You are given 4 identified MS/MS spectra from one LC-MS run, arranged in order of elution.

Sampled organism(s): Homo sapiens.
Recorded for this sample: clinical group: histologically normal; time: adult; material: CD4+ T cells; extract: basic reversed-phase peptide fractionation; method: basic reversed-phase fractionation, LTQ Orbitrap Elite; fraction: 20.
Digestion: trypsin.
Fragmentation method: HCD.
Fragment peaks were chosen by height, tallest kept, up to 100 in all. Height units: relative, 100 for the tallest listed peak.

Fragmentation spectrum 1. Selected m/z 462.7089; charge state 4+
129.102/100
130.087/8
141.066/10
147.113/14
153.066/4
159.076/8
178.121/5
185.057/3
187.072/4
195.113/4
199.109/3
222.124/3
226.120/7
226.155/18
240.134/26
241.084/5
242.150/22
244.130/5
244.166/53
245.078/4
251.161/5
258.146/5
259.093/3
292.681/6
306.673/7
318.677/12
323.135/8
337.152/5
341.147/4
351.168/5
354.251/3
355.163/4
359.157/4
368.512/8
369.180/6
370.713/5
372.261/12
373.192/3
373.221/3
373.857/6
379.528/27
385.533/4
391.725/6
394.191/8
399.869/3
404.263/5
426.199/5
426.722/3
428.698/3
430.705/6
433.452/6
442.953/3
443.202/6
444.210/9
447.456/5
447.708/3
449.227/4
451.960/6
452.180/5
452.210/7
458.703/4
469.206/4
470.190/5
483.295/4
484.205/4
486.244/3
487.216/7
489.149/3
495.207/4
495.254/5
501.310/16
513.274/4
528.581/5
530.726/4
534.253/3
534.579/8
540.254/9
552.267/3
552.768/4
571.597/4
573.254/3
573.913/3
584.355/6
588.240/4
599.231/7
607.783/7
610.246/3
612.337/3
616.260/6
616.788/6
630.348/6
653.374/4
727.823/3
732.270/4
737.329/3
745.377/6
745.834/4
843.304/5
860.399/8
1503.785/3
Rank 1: (+43.01)-GEKEEEDKDDEEKPK
Conf.: 99%
Other possibilities: n/a
Explained peaks:
147.113: y1
244.166: y2
372.261: y3
501.310: y4
630.348: y5
745.377: y6
373.192: y6(2+)
860.399: y7
430.705: y7(2+)
552.267: y9(2+)
368.512: y9(3+)
616.788: y10(2+)
745.834: y12(2+)
540.254: y13(3+)
487.216: b4
616.260: b5
129.102: y1-H2O
130.087: y1-NH3
226.155: y2-H2O
354.251: y3-H2O
178.121: y3-NH3(2+)
483.295: y4-H2O
242.150: y4-H2O(2+)
612.337: y5-H2O
306.673: y5-H2O(2+)
486.244: y8-NH3(2+)
607.783: y10-H2O(2+)
341.147: b3-NH3
469.206: b4-H2O
470.190: b4-NH3
599.231: b5-NH3
843.304: b7-NH3
359.157: int(DKD)
489.149: int(DDEE)
552.768: y9(2+) M+1

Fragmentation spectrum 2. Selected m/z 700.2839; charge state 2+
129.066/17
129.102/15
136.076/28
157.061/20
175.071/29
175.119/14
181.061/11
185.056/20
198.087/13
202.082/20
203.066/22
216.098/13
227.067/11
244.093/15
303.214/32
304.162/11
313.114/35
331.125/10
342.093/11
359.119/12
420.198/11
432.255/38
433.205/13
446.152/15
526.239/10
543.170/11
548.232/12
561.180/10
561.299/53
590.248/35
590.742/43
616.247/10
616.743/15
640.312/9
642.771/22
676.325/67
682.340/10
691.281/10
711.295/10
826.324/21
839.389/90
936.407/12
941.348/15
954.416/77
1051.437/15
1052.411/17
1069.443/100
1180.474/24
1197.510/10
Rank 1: N(+0.98)SQDDYDEERK
Conf.: 99%
Other possibilities: n/a
Explained peaks:
303.214: y2
432.255: y3
561.299: y4
676.325: y5
839.389: y6
420.198: y6(2+)
954.416: y7
1069.443: y8
1197.510: y9
642.771: y10(2+)
203.066: b2
331.125: b3
446.152: b4
561.180: b5
129.102: y1-H2O
936.407: y7-H2O
1051.437: y8-H2O
1052.411: y8-NH3
1180.474: y9-NH3
590.248: y9-H2O(2+)
590.742: y9-NH3(2+)
185.056: b2-H2O
313.114: b3-H2O
543.170: b5-H2O
175.071: a2
691.281: precursor-H2O(2+)
198.087: int(SQ-H2O)
216.098: int(SQ)
244.093: int(QD)
359.119: int(QDD)
136.076: immonium Y

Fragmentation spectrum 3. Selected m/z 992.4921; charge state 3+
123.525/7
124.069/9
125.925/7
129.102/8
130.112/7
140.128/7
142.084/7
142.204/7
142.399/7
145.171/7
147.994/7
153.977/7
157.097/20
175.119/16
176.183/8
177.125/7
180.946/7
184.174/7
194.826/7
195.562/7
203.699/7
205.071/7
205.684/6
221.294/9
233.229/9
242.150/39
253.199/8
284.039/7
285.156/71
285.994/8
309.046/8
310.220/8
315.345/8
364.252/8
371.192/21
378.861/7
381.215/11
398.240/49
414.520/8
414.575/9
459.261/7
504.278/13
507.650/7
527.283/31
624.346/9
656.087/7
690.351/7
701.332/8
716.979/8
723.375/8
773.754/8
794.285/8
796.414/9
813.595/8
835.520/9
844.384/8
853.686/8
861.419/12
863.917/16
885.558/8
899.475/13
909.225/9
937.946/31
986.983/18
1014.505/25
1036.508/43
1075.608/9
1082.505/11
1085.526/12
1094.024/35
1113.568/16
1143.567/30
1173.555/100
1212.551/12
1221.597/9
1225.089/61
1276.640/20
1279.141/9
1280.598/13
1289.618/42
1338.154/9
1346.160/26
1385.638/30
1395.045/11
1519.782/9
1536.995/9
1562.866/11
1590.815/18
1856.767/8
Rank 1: (+43.01)-LQLEYVDVVFANRPDPNTPMEETVR
Conf.: 99%
Other possibilities: n/a
Explained peaks:
175.119: y1
504.278: y4
861.419: y7
1173.555: y10
1385.638: y12
863.917: y15(2+)
986.983: y17(2+)
1036.508: y18(2+)
1094.024: y19(2+)
1143.567: y20(2+)
1225.089: y21(2+)
1289.618: y22(2+)
1346.160: y23(2+)
157.097: b1
285.156: b2
398.240: b3
527.283: b4
690.351: b5
1590.815: b13
844.384: y7-NH3
1085.526: y19-NH3(2+)
1280.598: y22-H2O(2+)
381.215: b3-NH3
129.102: a1
242.150: int(QL)
371.192: int(QLE)

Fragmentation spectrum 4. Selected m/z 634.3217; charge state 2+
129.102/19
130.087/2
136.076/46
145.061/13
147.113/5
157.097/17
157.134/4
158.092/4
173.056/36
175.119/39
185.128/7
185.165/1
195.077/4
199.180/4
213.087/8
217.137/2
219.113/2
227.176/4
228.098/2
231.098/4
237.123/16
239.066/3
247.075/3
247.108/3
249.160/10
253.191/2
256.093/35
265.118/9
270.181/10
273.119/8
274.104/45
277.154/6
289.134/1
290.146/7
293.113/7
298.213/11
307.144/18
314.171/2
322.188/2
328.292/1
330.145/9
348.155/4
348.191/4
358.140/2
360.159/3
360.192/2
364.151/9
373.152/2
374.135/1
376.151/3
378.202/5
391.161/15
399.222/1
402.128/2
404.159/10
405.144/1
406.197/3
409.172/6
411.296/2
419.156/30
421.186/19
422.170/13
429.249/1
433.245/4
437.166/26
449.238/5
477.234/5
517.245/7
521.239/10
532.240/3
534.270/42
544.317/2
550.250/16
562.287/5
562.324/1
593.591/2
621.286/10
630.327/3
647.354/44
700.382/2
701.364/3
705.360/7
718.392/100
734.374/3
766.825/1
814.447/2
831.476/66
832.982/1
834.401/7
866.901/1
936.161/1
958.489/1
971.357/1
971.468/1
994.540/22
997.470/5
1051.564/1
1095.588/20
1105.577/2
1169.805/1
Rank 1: (+43.01)-ETYLAILMDR
Conf.: 99%
Other possibilities: n/a
Explained peaks:
175.119: y1
290.146: y2
421.186: y3
534.270: y4
647.354: y5
718.392: y6
831.476: y7
994.540: y8
1095.588: y9
173.056: b1
274.104: b2
437.166: b3
550.250: b4
621.286: b5
734.374: b6
158.092: y1-NH3
273.119: y2-NH3
404.159: y3-NH3
517.245: y4-NH3
630.327: y5-NH3
700.382: y6-H2O
701.364: y6-NH3
814.447: y7-NH3
256.093: b2-H2O
419.156: b3-H2O
532.240: b4-H2O
145.061: a1
409.172: a3
157.134: int(LA-CO)
185.128: int(LA)
199.180: int(IL-CO)
227.176: int(IL)
237.123: int(TY-CO)
247.075: int(MD)
247.108: int(TY-H2O)
249.160: int(YL-CO)
265.118: int(TY)
277.154: int(YL)
298.213: int(LAI)
348.191: int(YLA)
360.159: int(LMD)
360.192: int(TYL-H2O)
378.202: int(TYL)
411.296: int(LAIL)
449.238: int(TYLA)
136.076: immonium Y